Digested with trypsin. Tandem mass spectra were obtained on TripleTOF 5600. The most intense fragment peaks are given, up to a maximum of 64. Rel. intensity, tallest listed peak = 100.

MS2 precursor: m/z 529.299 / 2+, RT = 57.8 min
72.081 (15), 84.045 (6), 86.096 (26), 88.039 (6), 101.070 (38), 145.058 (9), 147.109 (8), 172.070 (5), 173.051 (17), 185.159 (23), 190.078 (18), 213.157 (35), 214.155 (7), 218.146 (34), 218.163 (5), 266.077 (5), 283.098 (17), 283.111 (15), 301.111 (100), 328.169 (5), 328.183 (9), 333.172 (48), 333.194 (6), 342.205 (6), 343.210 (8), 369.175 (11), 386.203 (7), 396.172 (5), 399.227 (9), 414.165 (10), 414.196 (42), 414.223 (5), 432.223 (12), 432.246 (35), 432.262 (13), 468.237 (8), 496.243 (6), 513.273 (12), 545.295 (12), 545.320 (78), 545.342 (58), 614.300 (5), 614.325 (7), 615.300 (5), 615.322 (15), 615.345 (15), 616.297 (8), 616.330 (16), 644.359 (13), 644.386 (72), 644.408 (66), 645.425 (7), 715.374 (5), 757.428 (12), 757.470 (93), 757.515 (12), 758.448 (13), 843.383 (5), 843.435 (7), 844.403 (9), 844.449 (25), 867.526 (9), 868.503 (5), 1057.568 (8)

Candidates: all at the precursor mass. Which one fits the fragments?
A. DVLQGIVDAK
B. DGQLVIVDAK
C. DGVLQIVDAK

B.

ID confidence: confident
Ions assigned: 72.081 = immonium V, 84.045 = immonium Q-17, 86.096 = immonium L/I, 88.039 = a1, 101.070 = immonium Q, 145.058 = a2, 147.109 = y1, 173.051 = b2, 185.159 = internal LV-28, 213.157 = internal LV, 218.146 = y2, 283.098 = b3-18, 301.111 = b3, 328.183 = internal IVD, 333.172 = y3, 386.203 = a4, 396.172 = b4-18, 414.196 = b4, 414.223 = y4-18, 432.246 = y4, 496.243 = b5-17, 513.273 = b5, 545.320 = y5, 644.408 = y6, 757.470 = y7, 867.526 = y8-18, 868.503 = y8-17, 1057.568 = precursor